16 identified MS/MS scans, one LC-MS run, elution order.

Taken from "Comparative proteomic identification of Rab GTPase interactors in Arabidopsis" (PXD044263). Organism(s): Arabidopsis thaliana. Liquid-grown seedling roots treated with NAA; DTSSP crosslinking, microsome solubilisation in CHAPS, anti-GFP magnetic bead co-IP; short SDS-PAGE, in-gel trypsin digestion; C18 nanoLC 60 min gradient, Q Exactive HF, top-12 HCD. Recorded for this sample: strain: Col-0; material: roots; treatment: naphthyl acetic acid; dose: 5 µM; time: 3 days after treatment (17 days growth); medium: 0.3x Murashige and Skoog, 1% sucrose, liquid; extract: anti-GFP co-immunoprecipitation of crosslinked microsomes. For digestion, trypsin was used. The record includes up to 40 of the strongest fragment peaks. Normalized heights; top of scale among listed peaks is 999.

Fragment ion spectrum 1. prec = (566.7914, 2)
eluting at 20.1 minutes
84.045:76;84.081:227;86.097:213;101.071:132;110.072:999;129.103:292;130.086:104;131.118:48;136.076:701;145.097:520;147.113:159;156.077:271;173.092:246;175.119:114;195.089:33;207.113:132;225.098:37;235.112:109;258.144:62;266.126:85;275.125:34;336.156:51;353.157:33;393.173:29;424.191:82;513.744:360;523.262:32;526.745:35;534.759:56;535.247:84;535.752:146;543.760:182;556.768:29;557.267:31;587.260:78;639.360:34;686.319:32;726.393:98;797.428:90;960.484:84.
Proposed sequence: TAYASHQVQK, 99%
Peaks accounted for: [(84.045, "Imm-Q-NH3"), (84.081, "Imm-K-NH3"), (101.071, "Imm-Q"), (110.072, "Imm-H"), (129.103, "y1-H2O"), (130.086, "y1-NH3"), (136.076, "Imm-Y"), (145.097, "a2"), (147.113, "y1"), (173.092, "b2"), (225.098, "int. SH"), (258.144, "y2-NH3"), (266.126, "int. HQ"), (336.156, "b3"), (353.157, "int. SHQ"), (639.360, "y5"), (726.393, "y6"), (797.428, "y7"), (960.484, "y8")]

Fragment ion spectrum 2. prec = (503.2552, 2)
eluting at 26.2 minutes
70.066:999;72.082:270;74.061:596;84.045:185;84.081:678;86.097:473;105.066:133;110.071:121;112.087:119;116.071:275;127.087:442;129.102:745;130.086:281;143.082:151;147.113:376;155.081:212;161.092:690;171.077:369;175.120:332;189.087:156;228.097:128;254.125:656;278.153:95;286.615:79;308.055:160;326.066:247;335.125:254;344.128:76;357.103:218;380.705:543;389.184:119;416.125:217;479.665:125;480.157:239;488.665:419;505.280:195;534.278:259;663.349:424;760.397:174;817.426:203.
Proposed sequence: TSGPGTVQMK, 99%
Peaks accounted for: [(70.066, "Imm-P"), (72.082, "Imm-V"), (74.061, "a1"), (84.045, "Imm-Q-NH3"), (84.081, "Imm-K-NH3"), (127.087, "int. GP-CO"), (129.102, "y1-H2O"), (130.086, "y1-NH3"), (147.113, "y1"), (155.081, "int. GP"), (161.092, "a2"), (171.077, "b2-H2O"), (189.087, "b2"), (228.097, "b3-H2O"), (278.153, "y2"), (380.705, "y7^2"), (389.184, "y3-NH3"), (505.280, "y4"), (663.349, "y6"), (760.397, "y7"), (817.426, "y8")]

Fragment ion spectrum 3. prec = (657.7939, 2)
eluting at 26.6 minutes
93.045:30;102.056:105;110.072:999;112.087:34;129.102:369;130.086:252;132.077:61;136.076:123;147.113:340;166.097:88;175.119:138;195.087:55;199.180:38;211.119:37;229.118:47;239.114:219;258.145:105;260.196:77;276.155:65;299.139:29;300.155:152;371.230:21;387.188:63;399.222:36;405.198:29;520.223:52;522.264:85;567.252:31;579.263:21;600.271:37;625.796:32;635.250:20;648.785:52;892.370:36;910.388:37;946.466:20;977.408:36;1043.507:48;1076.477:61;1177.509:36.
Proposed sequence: HTVDNLDDEEK, 99%
Peaks accounted for: [(102.056, "Imm-E"), (110.072, "Imm-H"), (129.102, "y1-H2O"), (130.086, "y1-NH3"), (147.113, "y1"), (211.119, "a2"), (229.118, "int. LD"), (239.114, "b2"), (258.145, "y2-H2O"), (276.155, "y2"), (387.188, "y3-H2O"), (405.198, "y3"), (520.223, "y4"), (567.252, "b5"), (635.250, "y5"), (648.785, "precursor-H2O^2"), (910.388, "b8"), (977.408, "y8"), (1076.477, "y9")]

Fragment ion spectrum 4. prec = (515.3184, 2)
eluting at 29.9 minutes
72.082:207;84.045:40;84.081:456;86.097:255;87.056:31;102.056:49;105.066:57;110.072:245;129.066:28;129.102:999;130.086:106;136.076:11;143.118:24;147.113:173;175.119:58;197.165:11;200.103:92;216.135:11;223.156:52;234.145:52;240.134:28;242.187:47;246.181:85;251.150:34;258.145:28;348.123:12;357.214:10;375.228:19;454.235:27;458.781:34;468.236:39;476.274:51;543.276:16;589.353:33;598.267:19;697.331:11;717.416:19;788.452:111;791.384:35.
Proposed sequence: LKAQITEVK, 99%
Peaks accounted for: [(72.082, "Imm-V"), (84.045, "Imm-E-H2O"), (84.081, "Imm-K-NH3"), (86.097, "Imm-L/I"), (102.056, "Imm-E"), (129.102, "y1-H2O"), (130.086, "y1-NH3"), (147.113, "y1"), (242.187, "b2"), (246.181, "y2"), (357.214, "y3-H2O"), (375.228, "y3"), (458.781, "y8^2"), (476.274, "y4"), (589.353, "y5"), (717.416, "y6"), (788.452, "y7")]

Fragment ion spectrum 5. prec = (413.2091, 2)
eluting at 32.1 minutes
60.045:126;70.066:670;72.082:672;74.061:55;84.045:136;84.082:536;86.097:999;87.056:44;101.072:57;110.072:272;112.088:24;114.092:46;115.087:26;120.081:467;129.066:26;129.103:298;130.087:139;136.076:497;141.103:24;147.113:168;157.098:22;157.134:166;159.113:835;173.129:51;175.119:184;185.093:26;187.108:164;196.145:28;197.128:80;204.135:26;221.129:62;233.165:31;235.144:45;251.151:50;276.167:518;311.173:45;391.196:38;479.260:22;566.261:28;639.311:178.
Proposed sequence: SVTFDTR, 90%
Peaks accounted for: [(60.045, "a1"), (72.082, "Imm-V"), (74.061, "Imm-T"), (112.088, "Imm-R-NH3"), (120.081, "Imm-F"), (159.113, "a2"), (175.119, "y1"), (187.108, "b2"), (276.167, "y2"), (391.196, "y3"), (639.311, "y5")]

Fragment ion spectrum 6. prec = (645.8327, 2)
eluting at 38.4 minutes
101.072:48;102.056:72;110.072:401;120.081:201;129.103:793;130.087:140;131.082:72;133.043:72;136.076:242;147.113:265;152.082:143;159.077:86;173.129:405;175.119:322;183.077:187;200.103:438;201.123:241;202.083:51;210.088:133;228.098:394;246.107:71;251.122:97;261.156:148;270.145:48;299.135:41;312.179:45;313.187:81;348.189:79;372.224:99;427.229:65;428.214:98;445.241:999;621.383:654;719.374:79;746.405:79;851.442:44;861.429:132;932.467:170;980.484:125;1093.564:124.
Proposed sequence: ASSLADTSLPSNK, 99%
Peaks accounted for: [(129.103, "y1-H2O"), (130.087, "y1-NH3"), (131.082, "a2"), (147.113, "y1"), (159.077, "b2"), (228.098, "b3-H2O"), (246.107, "b3"), (261.156, "y2"), (299.135, "int. PSN"), (348.189, "y3"), (427.229, "y4-H2O"), (428.214, "y4-NH3"), (445.241, "y4"), (746.405, "y7"), (861.429, "y8"), (932.467, "y9")]

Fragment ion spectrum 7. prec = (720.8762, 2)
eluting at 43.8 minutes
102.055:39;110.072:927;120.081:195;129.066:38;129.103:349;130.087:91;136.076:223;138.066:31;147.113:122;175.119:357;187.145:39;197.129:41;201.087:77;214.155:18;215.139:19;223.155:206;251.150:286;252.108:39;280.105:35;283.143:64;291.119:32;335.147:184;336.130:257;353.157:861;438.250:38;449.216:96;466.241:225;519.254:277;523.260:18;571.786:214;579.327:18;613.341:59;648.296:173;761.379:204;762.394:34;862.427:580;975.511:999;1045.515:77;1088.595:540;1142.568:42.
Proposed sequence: TNHLLTLEGASER, 99%
Peaks accounted for: [(102.055, "Imm-E"), (110.072, "Imm-H"), (129.066, "int. GA"), (175.119, "y1"), (187.145, "int. LT-CO"), (197.129, "int. LT-H2O"), (215.139, "int. LT"), (223.155, "int. HL-CO"), (251.150, "int. HL"), (252.108, "int. NH"), (335.147, "b3-H2O"), (336.130, "b3-NH3"), (353.157, "b3"), (449.216, "b4-NH3"), (466.241, "b4"), (519.254, "y5"), (579.327, "b5"), (648.296, "y6"), (761.379, "y7"), (862.427, "y8"), (975.511, "y9"), (1088.595, "y10")]

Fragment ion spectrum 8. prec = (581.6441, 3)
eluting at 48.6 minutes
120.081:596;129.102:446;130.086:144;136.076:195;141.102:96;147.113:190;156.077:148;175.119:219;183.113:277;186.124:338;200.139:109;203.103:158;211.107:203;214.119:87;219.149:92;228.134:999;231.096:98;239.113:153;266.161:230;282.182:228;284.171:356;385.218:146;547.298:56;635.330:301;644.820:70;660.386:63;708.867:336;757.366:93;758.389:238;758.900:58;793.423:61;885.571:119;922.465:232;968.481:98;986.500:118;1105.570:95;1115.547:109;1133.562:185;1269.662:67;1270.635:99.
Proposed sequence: INVFGVENRDTLTHK, 90%
Peaks accounted for: [(120.081, "Imm-F"), (129.102, "y1-H2O"), (130.086, "y1-NH3"), (147.113, "y1"), (186.124, "int. NV-CO"), (200.139, "a2"), (211.107, "b2-NH3"), (214.119, "int. NV"), (228.134, "b2"), (239.113, "int. TH"), (266.161, "y2-H2O"), (284.171, "y2"), (385.218, "y3"), (635.330, "y11^2"), (708.867, "y12^2"), (758.389, "y13^2"), (1269.662, "y11")]

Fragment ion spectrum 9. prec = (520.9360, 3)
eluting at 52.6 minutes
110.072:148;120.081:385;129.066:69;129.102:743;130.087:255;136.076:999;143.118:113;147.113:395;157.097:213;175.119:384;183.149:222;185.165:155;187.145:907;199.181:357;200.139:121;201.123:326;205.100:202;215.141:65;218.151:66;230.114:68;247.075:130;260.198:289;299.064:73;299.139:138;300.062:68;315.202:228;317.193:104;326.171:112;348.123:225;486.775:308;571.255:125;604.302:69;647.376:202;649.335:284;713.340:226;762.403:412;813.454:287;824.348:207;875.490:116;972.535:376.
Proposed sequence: GATMDIPLDSGKDLK, 99%
Peaks accounted for: [(129.066, "b2"), (129.102, "y1-H2O"), (130.087, "y1-NH3"), (147.113, "y1"), (230.114, "b3"), (260.198, "y2"), (326.171, "int. DIP"), (348.123, "int. TMD"), (486.775, "y9^2"), (571.255, "b6-H2O"), (647.376, "y6"), (762.403, "y7"), (875.490, "y8"), (972.535, "y9")]

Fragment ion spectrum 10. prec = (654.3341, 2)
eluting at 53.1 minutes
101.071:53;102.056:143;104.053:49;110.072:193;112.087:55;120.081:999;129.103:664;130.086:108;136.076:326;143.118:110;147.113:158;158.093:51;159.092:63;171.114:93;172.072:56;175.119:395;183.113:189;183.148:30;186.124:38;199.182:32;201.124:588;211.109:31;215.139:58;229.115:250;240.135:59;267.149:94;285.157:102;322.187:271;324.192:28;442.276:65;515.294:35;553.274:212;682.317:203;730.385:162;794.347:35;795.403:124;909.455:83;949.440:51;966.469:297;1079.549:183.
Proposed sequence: EVLGNLETYNR, 99%
Peaks accounted for: [(102.056, "a1"), (112.087, "Imm-R-NH3"), (136.076, "Imm-Y"), (143.118, "int. LG-CO"), (158.093, "y1-NH3"), (171.114, "int. LG"), (172.072, "int. GN"), (175.119, "y1"), (201.124, "a2"), (211.109, "b2-H2O"), (285.157, "int. LGN"), (324.192, "b3-H2O"), (553.274, "y4"), (682.317, "y5"), (795.403, "y6"), (909.455, "y7"), (949.440, "y8-NH3"), (966.469, "y8"), (1079.549, "y9")]

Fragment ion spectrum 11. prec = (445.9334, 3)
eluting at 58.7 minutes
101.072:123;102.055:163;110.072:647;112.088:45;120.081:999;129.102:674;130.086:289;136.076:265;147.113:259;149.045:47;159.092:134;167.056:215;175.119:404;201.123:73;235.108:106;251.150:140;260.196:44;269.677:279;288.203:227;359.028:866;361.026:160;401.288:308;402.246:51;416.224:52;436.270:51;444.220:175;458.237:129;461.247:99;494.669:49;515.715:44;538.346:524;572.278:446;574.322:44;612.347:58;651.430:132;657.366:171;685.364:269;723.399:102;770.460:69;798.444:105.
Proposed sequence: SRAEQLLHLLR, 99%
Peaks accounted for: [(101.072, "Imm-Q"), (102.055, "Imm-E"), (110.072, "Imm-H"), (112.088, "Imm-R-NH3"), (175.119, "y1"), (269.677, "y4^2"), (288.203, "y2"), (401.288, "y3"), (416.224, "a4"), (444.220, "b4"), (538.346, "y4"), (572.278, "b5"), (651.430, "y5"), (657.366, "a6"), (685.364, "b6"), (798.444, "b7")]

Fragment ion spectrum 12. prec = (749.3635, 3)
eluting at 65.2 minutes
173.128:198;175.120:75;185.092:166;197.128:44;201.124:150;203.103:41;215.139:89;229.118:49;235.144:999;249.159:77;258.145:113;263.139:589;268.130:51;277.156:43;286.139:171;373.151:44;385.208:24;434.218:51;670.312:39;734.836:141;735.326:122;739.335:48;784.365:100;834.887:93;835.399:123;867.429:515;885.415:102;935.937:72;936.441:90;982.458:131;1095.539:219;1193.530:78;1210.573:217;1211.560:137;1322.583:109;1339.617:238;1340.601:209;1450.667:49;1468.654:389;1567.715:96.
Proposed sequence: VYLTTTVEEDLDTRGGGYEK, 99%
Peaks accounted for: [(173.128, "int. TV-CO"), (185.092, "int. TT-H2O"), (197.128, "int. LT-H2O"), (201.124, "int. TV"), (203.103, "int. TT"), (215.139, "int. LT"), (229.118, "int. VE"), (235.144, "a2"), (249.159, "int. YL-CO"), (258.145, "y2-H2O"), (263.139, "b2"), (268.130, "y5-H2O^2"), (277.156, "int. YL"), (434.218, "y8^2"), (670.312, "y12^2"), (734.836, "y13^2"), (784.365, "y14^2"), (834.887, "y15^2"), (867.429, "y8"), (885.415, "y16^2"), (935.937, "y17^2"), (936.441, "y17^2 13C"), (982.458, "y9"), (1095.539, "y10"), (1193.530, "y11-NH3"), (1210.573, "y11"), (1322.583, "y12-NH3"), (1339.617, "y12"), (1450.667, "y13-H2O"), (1468.654, "y13"), (1567.715, "y14")]

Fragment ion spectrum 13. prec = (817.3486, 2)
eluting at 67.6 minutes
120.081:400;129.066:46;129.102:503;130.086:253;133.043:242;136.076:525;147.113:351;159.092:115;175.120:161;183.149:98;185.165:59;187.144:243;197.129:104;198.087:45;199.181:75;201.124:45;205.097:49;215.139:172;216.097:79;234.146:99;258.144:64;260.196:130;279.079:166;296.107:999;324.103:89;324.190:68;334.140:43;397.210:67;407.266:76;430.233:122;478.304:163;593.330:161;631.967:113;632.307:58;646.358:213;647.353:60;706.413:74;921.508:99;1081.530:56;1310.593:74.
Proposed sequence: C(+57.02)YNDC(+57.02)SQIDAFLK, 90%
Peaks accounted for: [(120.081, "Imm-F"), (129.102, "y1-H2O"), (130.086, "y1-NH3"), (133.043, "a1"), (136.076, "Imm-Y"), (147.113, "y1"), (198.087, "int. SQ-H2O"), (216.097, "int. SQ"), (260.196, "y2"), (296.107, "a2"), (324.103, "b2"), (334.140, "int. DAF"), (407.266, "y3"), (478.304, "y4"), (593.330, "y5"), (706.413, "y6"), (921.508, "y8"), (1081.530, "y9"), (1310.593, "y11")]

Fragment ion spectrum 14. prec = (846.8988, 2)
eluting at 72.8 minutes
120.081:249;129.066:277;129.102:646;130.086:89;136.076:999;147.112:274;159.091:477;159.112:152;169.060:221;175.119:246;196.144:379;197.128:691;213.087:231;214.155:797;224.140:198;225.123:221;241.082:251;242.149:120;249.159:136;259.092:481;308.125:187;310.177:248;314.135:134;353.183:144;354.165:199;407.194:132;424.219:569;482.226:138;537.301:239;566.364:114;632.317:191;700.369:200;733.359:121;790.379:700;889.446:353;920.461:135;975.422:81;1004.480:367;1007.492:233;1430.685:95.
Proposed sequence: QIEEWSGYYINYK, 99%
Peaks accounted for: [(129.102, "y1-H2O"), (130.086, "y1-NH3"), (136.076, "Imm-Y"), (147.112, "y1"), (159.091, "Imm-W"), (214.155, "a2"), (224.140, "b2-H2O"), (225.123, "b2-NH3"), (241.082, "int. EE-H2O"), (242.149, "b2"), (259.092, "int. EE"), (308.125, "int. SGY"), (310.177, "y2"), (353.183, "b3-H2O"), (354.165, "b3-NH3"), (407.194, "y3-NH3"), (424.219, "y3"), (482.226, "b4-H2O"), (537.301, "y4"), (700.369, "y5"), (920.461, "y7"), (975.422, "b8-H2O"), (1007.492, "y8")]

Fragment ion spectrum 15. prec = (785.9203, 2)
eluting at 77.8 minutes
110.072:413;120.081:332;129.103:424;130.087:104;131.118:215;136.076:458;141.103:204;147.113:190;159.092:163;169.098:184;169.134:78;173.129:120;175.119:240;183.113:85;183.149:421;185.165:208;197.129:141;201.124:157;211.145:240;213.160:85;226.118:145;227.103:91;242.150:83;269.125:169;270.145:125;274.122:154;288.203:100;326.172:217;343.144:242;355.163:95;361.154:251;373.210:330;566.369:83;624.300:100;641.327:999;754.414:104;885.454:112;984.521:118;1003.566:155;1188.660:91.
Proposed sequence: LC(+57.02)SLLVMIPGNPEK, 99%
Peaks accounted for: [(129.103, "y1-H2O"), (130.087, "y1-NH3"), (147.113, "y1"), (269.125, "int. PGN"), (274.122, "b2"), (343.144, "b3-H2O"), (361.154, "b3"), (373.210, "y3"), (624.300, "y6-NH3"), (641.327, "y6"), (754.414, "y7"), (885.454, "y8"), (984.521, "y9")]

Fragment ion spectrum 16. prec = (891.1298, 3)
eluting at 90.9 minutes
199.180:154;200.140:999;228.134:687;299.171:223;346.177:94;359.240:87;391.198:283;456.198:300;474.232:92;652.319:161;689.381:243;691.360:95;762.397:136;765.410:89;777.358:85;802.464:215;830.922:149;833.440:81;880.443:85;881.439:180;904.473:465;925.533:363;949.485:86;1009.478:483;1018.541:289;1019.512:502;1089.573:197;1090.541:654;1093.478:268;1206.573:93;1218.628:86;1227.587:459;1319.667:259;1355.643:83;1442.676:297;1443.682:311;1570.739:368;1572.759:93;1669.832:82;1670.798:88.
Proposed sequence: NLYTVAINLVQSQHADAAATANVMR, 99%
Peaks accounted for: [(200.140, "a2"), (228.134, "b2"), (299.171, "int. AIN"), (346.177, "y6^2"), (391.198, "b3"), (474.232, "b4-H2O"), (691.360, "y6"), (762.397, "y7"), (777.358, "y15-NH3^2"), (833.440, "y8"), (904.473, "y9"), (1019.512, "y10"), (1090.541, "y11"), (1227.587, "y12"), (1355.643, "y13"), (1442.676, "y14"), (1443.682, "y14 13C"), (1570.739, "y15"), (1669.832, "y16")]